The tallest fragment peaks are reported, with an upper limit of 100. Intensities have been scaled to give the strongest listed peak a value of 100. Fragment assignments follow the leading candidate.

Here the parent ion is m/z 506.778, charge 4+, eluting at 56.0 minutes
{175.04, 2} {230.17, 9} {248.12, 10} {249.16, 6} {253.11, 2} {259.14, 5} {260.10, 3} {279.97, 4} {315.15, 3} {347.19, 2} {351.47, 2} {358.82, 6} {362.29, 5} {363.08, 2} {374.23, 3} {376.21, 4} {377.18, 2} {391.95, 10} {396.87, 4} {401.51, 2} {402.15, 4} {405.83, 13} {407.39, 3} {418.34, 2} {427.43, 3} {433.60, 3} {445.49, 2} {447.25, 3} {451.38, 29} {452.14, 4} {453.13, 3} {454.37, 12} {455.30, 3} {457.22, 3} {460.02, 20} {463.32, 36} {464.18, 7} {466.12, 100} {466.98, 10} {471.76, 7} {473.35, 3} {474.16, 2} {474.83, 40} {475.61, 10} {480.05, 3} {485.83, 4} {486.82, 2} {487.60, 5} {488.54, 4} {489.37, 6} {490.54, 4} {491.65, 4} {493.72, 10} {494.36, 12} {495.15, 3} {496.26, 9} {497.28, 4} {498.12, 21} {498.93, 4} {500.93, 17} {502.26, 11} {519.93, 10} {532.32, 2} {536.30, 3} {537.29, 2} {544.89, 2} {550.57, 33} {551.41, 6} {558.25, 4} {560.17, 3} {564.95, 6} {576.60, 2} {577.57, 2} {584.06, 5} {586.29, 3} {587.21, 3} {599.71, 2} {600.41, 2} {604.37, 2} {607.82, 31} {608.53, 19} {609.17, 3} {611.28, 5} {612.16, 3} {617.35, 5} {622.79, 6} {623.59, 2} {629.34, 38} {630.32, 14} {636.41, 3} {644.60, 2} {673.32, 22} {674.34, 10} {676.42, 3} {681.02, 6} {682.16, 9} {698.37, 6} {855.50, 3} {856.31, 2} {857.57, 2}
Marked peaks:
m/z 175.04: y1 +R
m/z 347.19: y3 +AT
m/z 418.34: y4 +A
m/z 532.32: y5 +N
m/z 629.34: y6 +P
m/z 493.72: y7(2+) +K(tmt)
m/z 550.57: y8(2+) +L
m/z 607.82: y9(2+) +D
m/z 451.38: y10(3+) +H
m/z 374.23: b2 +(tmt)-SG
m/z 558.25: b4 +PS
m/z 673.32: b5 +D
m/z 463.32: b7(2+) +HD
m/z 519.93: b8(2+) +L
m/z 466.12: b9(3+) +K(tmt)
m/z 454.37: b7-18(2+)
m/z 405.83: b6(2+) or y9(3+)
m/z 502.26: precursor-18(4+)
m/z 630.32: y6 13C
m/z 674.34: b5 13C
Hits:
1. (tmt)-SGPSDHDLK(tmt)PNAATR [99%]
Mods: a TMT 6/10/11-plex tag on the N-terminus and a TMT 6/10/11-plex tag on K9 | Chemical formula: C80[13C]8H144N24[15N]2O28 | Bond coverage: 11 of 14 | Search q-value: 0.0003 | Organism: Homo sapiens | Neutral mass: 2023.083 Da

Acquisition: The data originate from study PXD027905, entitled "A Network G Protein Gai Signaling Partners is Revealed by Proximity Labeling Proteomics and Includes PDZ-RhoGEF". Species of origin: Homo sapiens. The protease here was trypsin. Instrument = Orbitrap Fusion; fragmentation = CID. Fragment tolerance: 0.5 m/z.